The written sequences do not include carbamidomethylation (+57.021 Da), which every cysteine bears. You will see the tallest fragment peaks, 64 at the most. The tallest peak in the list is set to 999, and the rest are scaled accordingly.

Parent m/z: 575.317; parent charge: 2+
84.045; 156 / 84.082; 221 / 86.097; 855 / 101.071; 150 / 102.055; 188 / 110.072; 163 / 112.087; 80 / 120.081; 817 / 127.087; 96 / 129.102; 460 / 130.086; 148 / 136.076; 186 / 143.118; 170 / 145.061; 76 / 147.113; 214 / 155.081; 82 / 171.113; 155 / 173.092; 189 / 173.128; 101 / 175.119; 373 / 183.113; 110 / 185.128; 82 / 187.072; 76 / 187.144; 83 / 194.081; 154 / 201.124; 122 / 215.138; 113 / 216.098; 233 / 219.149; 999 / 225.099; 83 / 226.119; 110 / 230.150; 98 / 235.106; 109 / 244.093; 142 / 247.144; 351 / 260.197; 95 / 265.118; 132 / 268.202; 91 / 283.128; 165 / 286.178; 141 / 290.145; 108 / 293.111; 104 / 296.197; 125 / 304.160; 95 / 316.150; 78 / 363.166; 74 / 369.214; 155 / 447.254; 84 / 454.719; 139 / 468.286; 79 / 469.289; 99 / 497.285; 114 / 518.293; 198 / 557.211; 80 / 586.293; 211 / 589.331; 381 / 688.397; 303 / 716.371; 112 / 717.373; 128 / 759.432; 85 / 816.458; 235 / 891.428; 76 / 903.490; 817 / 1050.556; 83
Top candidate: VFSGAVAAGGSVK (confidence 99%)
PTMs: none
Formula: C51H84N14O16
Calculated monoisotopic mass: 1148.6190 Da
Intensity explained: 46%
Backbone bonds with an ion: 9 of 12
Observed mass: 1148.619 Da
Marked peaks: 147.113 is y(1) | 447.254 is y(5) | 518.293 is y(6) | 589.331 is y(7) | 688.397 is y(8) | 759.432 is y(9) | 816.458 is y(10) | 903.490 is y(11) | 1050.556 is y(12) | 247.144 is b(2) | 129.102 is y(1)-H2O | 130.086 is y(1)-NH3 | 219.149 is a(2) | 216.098 is int(SGA) | 363.166 is int(FSGA) | 84.082 is imm. K-NH3 | 120.081 is imm. F

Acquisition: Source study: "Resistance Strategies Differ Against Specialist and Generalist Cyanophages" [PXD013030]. The sample: organism: Synechococcus; treatment: cyanophage infection. The protease used was trypsin. The peptide ions were fragmented by HCD; the mass spectrometer was Q Exactive.